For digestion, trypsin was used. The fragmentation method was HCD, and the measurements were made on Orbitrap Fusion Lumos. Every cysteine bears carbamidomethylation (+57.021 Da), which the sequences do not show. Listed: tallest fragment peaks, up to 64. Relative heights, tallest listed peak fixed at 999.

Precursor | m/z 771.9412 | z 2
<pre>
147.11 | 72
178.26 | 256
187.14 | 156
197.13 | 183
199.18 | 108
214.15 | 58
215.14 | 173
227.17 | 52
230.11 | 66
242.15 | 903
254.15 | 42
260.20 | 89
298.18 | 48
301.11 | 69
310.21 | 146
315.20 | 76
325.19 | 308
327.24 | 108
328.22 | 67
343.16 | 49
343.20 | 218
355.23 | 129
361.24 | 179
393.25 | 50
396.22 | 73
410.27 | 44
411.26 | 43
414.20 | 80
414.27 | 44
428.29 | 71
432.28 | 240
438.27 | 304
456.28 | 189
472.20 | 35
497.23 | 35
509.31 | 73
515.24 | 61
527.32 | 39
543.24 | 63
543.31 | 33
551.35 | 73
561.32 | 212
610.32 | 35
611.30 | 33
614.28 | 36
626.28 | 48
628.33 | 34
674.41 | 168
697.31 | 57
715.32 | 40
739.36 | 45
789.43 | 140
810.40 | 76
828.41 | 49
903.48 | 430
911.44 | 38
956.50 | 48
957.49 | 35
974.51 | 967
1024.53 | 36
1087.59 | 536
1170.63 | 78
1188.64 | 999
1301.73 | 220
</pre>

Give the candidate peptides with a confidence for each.
1) GAIITLANDIEATLK (confidence 0.99)

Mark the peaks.
| m/z | ion |
|---|---|
| 1188.64 | y11 |
| 974.51 | y9 |
| 242.15 | b3 |
| 1087.59 | y10 |
| 903.48 | y8 |
| 438.27 | b5-H2O |
| 432.28 | y4 |
| 1301.73 | y12 |
| 561.32 | y5 |
| 456.28 | b5 |
| 197.13 | int IT-H2O |
| 361.24 | y3 |
| 215.14 | int IT |
| 674.41 | y6 |
| 187.14 | int IT-CO |
| 310.21 | int IIT-H2O |
| 789.43 | y7 |
| 355.23 | b4 |
| 199.18 | int II-CO |
| 327.24 | a4 |
| 260.20 | y2 |
| 414.20 | int LAND |
| 1170.63 | y11-H2O |
| 551.35 | b6-H2O |
| 147.11 | y1 |
| 428.29 | a5 |
| 301.11 | int AND |
| 328.22 | int IIT |
| 214.15 | a3 |
| 227.17 | int II |
| 343.16 | int NDI |
| 956.50 | y9-H2O |
| 414.27 | y4-H2O |
| 472.20 | int NDIE |
| 957.49 | y9-NH3 |
| 543.31 | y5-H2O |

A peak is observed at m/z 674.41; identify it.
At m/z 674.41: y6, corresponding to the last 6 residues (IEATLK), charge 1+.

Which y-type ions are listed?
y1, y2, y3, y4, y5, y6, y7, y8, y9, y10, y11 and y12.

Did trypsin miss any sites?
None were missed.

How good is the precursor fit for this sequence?
The calculated m/z is 771.9405, so the error is +0.9 ppm.